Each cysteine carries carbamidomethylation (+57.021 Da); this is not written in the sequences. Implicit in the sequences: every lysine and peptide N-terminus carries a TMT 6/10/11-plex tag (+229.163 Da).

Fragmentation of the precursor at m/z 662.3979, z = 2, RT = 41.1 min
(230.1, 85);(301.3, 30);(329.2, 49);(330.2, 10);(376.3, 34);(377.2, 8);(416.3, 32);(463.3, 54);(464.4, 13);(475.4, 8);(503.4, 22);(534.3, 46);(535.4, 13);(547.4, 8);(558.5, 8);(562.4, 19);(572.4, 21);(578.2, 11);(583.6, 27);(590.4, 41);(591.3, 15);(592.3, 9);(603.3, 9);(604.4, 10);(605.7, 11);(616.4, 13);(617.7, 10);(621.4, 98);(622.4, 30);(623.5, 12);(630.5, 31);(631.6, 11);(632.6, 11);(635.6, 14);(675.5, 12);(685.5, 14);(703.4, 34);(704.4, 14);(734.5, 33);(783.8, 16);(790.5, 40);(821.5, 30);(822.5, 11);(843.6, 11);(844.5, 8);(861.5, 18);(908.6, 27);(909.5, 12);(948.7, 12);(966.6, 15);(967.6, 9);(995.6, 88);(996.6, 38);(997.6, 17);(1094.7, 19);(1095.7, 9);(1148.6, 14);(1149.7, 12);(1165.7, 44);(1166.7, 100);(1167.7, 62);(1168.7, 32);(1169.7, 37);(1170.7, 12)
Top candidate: VSSSLSASK
Estimated confidence: very strong, 99%
Monoisotopic mass: 1322.7811 Da | Error: +0.1 ppm | Backbone bonds with an ion: 8 of 8 | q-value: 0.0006 | Species: Pelagomonas calceolata | Observed mass: 1322.781 Da | Residues the ladder does not order: none
Fragment annotation:
376.3	y1
463.3	y2
534.3	y3
621.4	y4
734.5	y5
821.5	y6
908.6	y7
995.6	y8
329.2	b1
416.3	b2
503.4	b3
590.4	b4
703.4	b5
790.5	b6
861.5	b7
948.7	b8
572.4	b4-H2O
685.5	b5-H2O
301.3	a1
475.4	a3
562.4	a4
675.5	a5
377.2	y1 isotope
464.4	y2 isotope
535.4	y3 isotope
591.3	b4 isotope
622.4	y4 isotope
704.4	b5 isotope
822.5	y6 isotope
909.5	y7 isotope
996.6	y8 isotope

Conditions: Sample: Pelagomonas calceolata. Sample details: strain: CCMP1756; material: cells; medium: Aquil synthetic seawater; mixed conditions: iron replete, deplete and resupply at high and low light, day and night, plus pooled reference; fraction: 4. The sample was digested using trypsin. Instrument: LTQ Orbitrap Velos (fragmentation by CID). Fragment m/z values are accurate only to about 0.5.